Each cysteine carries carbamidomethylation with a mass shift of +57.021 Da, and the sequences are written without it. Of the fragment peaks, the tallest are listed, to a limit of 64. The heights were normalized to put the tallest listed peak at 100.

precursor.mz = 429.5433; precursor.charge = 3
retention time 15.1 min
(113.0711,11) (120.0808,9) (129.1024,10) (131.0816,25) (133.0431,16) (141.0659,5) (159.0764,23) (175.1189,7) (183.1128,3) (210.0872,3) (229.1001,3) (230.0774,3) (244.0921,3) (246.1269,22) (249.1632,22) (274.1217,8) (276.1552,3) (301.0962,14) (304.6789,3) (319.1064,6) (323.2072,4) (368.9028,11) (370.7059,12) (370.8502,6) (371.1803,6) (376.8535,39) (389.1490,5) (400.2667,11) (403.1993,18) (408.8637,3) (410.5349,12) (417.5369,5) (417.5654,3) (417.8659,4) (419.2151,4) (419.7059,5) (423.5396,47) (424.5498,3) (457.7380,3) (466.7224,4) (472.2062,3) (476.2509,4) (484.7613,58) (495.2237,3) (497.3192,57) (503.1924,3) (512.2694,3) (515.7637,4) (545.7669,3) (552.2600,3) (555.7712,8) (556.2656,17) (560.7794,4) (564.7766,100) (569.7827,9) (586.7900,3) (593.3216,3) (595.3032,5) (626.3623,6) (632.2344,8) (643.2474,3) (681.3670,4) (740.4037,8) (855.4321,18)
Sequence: GTCLDNEPPKR
Match confidence: 99%
Competing matches: none
Modifications: only the fixed ones
Theoretical neutral mass: 1285.6085 Da
Share of listed intensity explained: 79%
Bonds covered: 9 of 10
Neutral mass: 1285.608 Da
Order not shown by the fragments: P9-K10
Peak assignments:
y1: 175.1189
y3: 400.2667
y4: 497.3192
y4²⁺: 249.1632
y5: 626.3623
y6: 740.4037
y6²⁺: 370.7059
y7: 855.4321
y8²⁺: 484.7613
y9²⁺: 564.7766
y9³⁺: 376.8535
y10³⁺: 410.5349
b2: 159.0764
b3: 319.1064
y5-H2O²⁺: 304.6789
y7-H2O²⁺: 419.2151
y7-NH3²⁺: 419.7059
y8-NH3²⁺: 476.2509
y9-H2O²⁺: 555.7712
y9-NH3²⁺: 556.2656
b2-H2O: 141.0659
b3-H2O: 301.0962
b6-H2O: 643.2474
a2: 131.0816
precursor-H2O³⁺: 423.5396
int DN: 230.0774
int NE: 244.0921
int CL-CO: 246.1269
int CL: 274.1217
int PPK: 323.2072
int CLD: 389.1490
int LDNE: 472.2062
int CLDN: 503.1924
immonium C(cam): 133.0431

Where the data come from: Experimental condition: run type: standard. Fragmentation technique: HCD. The sample consists of synthetic peptides.